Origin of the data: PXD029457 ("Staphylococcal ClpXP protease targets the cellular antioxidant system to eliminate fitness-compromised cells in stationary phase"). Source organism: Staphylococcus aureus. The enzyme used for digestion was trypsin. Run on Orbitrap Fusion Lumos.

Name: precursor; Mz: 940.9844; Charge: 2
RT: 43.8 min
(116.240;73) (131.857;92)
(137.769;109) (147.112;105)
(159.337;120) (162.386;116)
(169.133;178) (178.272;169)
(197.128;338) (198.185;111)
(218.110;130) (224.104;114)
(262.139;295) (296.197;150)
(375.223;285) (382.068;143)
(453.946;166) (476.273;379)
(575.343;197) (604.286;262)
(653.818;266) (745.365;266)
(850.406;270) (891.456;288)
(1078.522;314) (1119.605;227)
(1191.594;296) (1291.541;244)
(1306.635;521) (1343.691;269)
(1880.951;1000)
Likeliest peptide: VPVQDSHSVEIDVTLDK - 0.99
Modifications: none
Molecular formula: C81H133N21O30
Monoisotopic mass: 1879.9527 Da
Intensity explained: 69%
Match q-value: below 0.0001
Neutral mass: 1879.954 Da
Order not shown by the fragments: Q4-S8, V9-E10
Matched peaks: 147.11 (y1), 169.13 (a2), 197.13 (b2), 262.14 (y2), 296.20 (b3), 375.22 (y3), 476.27 (y4), 575.34 (y5), 653.82 (b12^2+), 745.37 (b7-H2O), 850.41 (b8), 891.46 (y16^2+), 1078.52 (b10), 1191.59 (b11), 1306.64 (b12), 1880.95 (parent)